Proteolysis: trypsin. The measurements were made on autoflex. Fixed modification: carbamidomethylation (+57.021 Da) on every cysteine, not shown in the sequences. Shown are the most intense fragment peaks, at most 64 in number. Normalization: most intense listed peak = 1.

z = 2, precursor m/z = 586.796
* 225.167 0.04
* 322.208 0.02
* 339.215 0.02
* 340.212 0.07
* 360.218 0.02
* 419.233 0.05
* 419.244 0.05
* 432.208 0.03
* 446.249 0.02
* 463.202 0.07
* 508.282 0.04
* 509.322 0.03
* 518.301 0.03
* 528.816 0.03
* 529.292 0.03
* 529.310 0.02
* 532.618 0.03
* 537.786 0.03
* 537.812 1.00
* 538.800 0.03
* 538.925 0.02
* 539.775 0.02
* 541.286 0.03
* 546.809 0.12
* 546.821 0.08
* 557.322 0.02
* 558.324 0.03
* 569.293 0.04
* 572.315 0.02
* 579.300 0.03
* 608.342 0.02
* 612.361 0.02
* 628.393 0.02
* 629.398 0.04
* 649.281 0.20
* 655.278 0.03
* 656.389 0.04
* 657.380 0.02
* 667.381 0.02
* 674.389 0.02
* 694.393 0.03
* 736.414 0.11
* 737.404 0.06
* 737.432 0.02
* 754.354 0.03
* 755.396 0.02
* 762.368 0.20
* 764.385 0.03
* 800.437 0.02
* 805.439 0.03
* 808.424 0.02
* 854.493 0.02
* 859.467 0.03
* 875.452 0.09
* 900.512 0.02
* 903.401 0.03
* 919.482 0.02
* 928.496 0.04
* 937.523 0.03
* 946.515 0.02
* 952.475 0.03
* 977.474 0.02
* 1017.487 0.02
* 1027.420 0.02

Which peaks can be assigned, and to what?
{"y3 +PFR": 419.233, "y4 +V": 518.301, "y7 +S(+79.97)FA": 903.401, "b6": 754.354, "y5-NH3": 572.315, "precursor-H3PO4++": 537.812}

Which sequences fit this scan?
RLS(+79.97)FAVPFR
Match confidence: very high

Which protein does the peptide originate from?
DNA-dependent protein kinase catalytic subunit (PRKDC, P78527), residues 891 to 899.

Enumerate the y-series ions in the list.
y3, y4 and y7.

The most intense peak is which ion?
m/z 537.812: precursor-H3PO4++, the whole peptide after loss of phosphoric acid.